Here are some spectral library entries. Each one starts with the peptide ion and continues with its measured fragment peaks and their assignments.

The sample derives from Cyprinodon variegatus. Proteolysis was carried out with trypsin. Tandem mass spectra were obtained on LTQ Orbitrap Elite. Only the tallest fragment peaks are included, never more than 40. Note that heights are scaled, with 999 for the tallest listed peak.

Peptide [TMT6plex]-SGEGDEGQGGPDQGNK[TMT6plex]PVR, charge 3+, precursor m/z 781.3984
[251.248, 999]
[255.248, 993]
[1027.621, 970] = y7
[261.269, 939]
[257.255, 788]
[255.262, 782]
[230.170, 778] = tag ion
[675.314, 748] = b5
[2187.050, 687]
[2342.169, 530] = precursor
[259.262, 413]
[1353.736, 380] = y11
[257.268, 364]
[2185.049, 357]
[175.119, 354] = y1
[1010.590, 315] = y7-NH3
[1239.693, 303] = y9
[429.090, 290]
[804.357, 287] = b6
[861.381, 284] = b7
[371.241, 270] = y3
[899.560, 245] = y6
[2170.022, 188]
[503.267, 183] = b3
[1046.460, 177] = b9
[1538.805, 166]
[354.213, 166] = y3-NH3
[1103.479, 139] = b10
[445.766, 137]
[989.435, 135] = b8
[872.494, 133]
[317.203, 131] = b1
[1315.557, 125] = b12
[475.271, 112] = a3
[1668.862, 109]
[289.208, 99] = a1
[1142.629, 99]
[560.287, 94] = b4
[374.224, 90] = b2
[101.071, 88] = Q immonium
Certainty: very high, 99%

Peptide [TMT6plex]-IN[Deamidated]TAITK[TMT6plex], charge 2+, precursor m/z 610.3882
[255.249, 999]
[230.170, 819] = tag ion
[253.242, 656]
[251.248, 649]
[255.261, 605]
[257.256, 480]
[257.268, 480]
[259.275, 411]
[458.281, 394] = b2
[762.492, 216] = y5
[1062.644, 180]
[376.276, 177] = y1
[429.089, 171]
[1219.767, 158] = precursor
[877.517, 152] = y6
[477.324, 135] = y2
[315.259, 120] = a1
[661.441, 71] = y4
[343.254, 70] = b1
[285.010, 70]
[239.095, 68]
[299.061, 67]
[186.153, 67]
[590.405, 65] = y3
[1064.642, 64]
[630.365, 61] = b4
[355.071, 61]
[418.995, 53]
[445.714, 52]
[173.150, 43]
[188.160, 40]
[567.830, 34]
[474.260, 32]
[835.453, 32]
[229.167, 32]
[349.306, 31]
[559.329, 31] = b3
[743.448, 30] = b5
[984.071, 29]
[273.213, 29]
Certainty: very high, 99%

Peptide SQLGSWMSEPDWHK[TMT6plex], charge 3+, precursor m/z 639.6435
[159.092, 999] = W immonium
[513.334, 844] = y2
[216.098, 772] = b2
[911.494, 669] = y5
[376.276, 662] = y1
[699.414, 470] = y3
[105.066, 466]
[255.261, 440]
[255.249, 306]
[230.170, 303] = tag ion
[251.248, 264]
[181.061, 261]
[814.440, 183] = y4
[313.130, 159] = internal-GSW-H2O
[213.087, 153] = internal-PD
[257.268, 152]
[274.119, 149] = internal-SW
[246.124, 146] = internal-SW-CO
[1127.569, 145] = y7
[199.072, 124] = b2-NH3
[110.071, 109] = H immonium
[1022.522, 99] = y6-H2O
[257.255, 98]
[187.087, 89]
[188.103, 85] = a2
[259.275, 79]
[341.697, 76] = y3-NH3^2
[164.034, 75]
[290.133, 73]
[259.123, 68]
[331.140, 67] = internal-GSW
[171.077, 65]
[132.081, 57]
[1277.734, 54]
[399.167, 48] = internal-PDW
[508.230, 48]
[219.080, 47] = internal-MS
[258.145, 46] = internal-LGS
[171.113, 46] = internal-LG
[197.129, 45]
Certainty: very high, 99%